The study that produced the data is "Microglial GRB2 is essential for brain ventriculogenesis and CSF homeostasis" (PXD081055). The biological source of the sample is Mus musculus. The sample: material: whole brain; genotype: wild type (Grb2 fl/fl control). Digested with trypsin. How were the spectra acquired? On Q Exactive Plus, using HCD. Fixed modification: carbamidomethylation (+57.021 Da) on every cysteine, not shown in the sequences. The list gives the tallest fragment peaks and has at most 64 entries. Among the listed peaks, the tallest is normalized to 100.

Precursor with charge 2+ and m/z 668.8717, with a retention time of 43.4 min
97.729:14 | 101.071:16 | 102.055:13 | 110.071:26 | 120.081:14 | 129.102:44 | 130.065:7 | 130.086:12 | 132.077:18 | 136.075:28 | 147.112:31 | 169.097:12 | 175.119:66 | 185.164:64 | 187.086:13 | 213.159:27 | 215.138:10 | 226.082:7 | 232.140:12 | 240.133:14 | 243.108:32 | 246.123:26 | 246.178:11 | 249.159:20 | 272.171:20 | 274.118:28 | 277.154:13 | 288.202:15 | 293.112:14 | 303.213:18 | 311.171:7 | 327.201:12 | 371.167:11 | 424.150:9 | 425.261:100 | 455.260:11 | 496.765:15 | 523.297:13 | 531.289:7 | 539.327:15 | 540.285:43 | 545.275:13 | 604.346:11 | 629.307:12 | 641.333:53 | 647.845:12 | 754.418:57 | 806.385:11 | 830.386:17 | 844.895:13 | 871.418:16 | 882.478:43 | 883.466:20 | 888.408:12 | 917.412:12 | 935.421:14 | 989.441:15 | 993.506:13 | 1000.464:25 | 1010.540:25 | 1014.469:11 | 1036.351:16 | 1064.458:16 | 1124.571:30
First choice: VLNQQLTN[Deamidated]HIR
Estimated confidence: 99%
Other candidates: none found
PTMs: deamidation on N8
Monoisotopic mass: 1335.7259 Da
Precursor mass error: +2.2 ppm
Cleavages seen: 9 of 10
Neutral mass: 1335.729 Da
Order not shown by the fragments: V1-L2
Matched peaks: 101.071 [immonium Q] | 110.071 [immonium H] | 175.119 [y1+] | 185.164 [a2+] | 213.159 [b2+] | 215.138 [LT internal] | 243.108 [NQ internal] | 288.202 [y2+] | 327.201 [b3+] | 371.167 [NQQ internal] | 425.261 [y3+] | 455.260 [b4+] | 496.765 [y8-H2O++] | 540.285 [y4+] | 641.333 [y5+] | 754.418 [y6+] | 882.478 [y7+] | 993.506 [y8-NH3+] | 1010.540 [y8+] | 1124.571 [y9+]